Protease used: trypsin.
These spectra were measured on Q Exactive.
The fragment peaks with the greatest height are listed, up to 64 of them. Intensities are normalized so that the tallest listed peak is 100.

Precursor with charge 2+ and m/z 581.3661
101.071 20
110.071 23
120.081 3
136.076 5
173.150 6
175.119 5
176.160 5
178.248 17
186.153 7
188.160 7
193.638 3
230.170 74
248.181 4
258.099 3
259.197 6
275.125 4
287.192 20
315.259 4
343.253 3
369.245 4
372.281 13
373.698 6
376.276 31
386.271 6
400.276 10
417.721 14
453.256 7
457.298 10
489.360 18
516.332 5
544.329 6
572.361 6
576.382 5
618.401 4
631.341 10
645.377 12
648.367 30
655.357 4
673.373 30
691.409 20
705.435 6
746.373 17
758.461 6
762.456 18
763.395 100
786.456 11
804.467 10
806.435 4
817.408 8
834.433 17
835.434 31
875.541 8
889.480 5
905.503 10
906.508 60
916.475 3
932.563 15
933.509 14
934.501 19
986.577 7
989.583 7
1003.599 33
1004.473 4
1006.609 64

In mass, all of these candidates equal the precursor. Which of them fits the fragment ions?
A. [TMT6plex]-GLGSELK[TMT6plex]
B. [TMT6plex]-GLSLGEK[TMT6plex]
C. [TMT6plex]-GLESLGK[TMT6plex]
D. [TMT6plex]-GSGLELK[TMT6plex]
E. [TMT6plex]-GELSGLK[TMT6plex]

Option A. For the b and y ions, the match counts are 12 for A, 6 for B, 6 for C, 8 for D and 6 for E.

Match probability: 99%
Fragment matches: 230.170 [intact tag], 376.276 [y(1)], 673.373 [b(5)], 287.192 [b(1)], 762.456 [y(5)], 489.360 [y(2)], 372.281 [a(2)], 645.377 [a(5)], 786.456 [b(6)], 400.276 [b(2)], 457.298 [b(3)], 875.541 [y(6)], 705.435 [y(4)], 758.461 [a(6)], 572.361 [precursor-H2O 2+], 544.329 [b(4)], 259.197 [a(1)], 516.332 [a(4)], 618.401 [y(3)], 655.357 [b(5)-H2O]